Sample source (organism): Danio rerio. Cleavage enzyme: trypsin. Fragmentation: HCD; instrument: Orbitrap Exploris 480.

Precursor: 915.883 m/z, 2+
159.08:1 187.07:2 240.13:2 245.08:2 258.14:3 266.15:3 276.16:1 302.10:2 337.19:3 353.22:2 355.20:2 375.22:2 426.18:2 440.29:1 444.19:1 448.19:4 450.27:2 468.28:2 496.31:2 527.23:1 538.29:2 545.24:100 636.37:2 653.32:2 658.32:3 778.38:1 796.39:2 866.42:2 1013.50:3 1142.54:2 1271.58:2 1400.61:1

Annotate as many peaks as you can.
159.08 a2, 187.07 b2, 258.14 y2-H2O, 276.16 y2, 302.10 b3, 375.22 y3, 538.29 y4, 653.32 y5, 866.42 y7, 1013.50 y8, 1142.54 y9, 1271.58 y10, 1400.61 y11

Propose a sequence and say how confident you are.
GEDEEEEFNVDYVEK (prob. 99%)